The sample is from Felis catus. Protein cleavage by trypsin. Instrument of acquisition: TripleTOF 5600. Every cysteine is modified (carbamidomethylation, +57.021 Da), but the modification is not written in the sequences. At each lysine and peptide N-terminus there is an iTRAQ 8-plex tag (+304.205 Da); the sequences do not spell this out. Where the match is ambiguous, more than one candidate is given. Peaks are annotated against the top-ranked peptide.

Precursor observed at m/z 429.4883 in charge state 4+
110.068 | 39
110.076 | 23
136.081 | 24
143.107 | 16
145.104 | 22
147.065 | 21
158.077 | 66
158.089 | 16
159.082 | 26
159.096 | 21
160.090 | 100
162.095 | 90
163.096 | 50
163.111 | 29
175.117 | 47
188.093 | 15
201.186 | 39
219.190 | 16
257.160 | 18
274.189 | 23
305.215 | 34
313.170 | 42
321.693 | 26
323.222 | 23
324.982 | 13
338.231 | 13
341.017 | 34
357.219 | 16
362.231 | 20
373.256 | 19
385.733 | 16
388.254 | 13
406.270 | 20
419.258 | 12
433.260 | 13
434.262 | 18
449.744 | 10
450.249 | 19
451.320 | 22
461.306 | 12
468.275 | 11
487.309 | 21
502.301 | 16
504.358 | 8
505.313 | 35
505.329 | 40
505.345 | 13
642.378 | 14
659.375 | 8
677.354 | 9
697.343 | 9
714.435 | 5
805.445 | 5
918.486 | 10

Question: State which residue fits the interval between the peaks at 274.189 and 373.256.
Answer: The gap equals 99.067 and corresponds to valine (V), which has a residue mass of 99.068.

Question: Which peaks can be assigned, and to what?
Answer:
y1+ +R 175.117
y2+ +V 274.189
y3+ +V 373.256
y4+ +E 502.301
b2+ +TV 505.329
b3+ +H 642.378
b3++ 321.693
b4++ +A 357.219
b5++ +G 385.733
b6++ +E 450.249
y2-NH3+ 257.160
b2-H2O+ 487.309
imm(H) 110.068
whole tag 305.215

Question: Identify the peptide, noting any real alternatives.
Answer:
* TVHAGEVGSAEVVR (confidence 0.99)

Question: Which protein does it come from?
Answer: Adenosine deaminase (ADA, A0ABI7YI20), residues 212 to 225.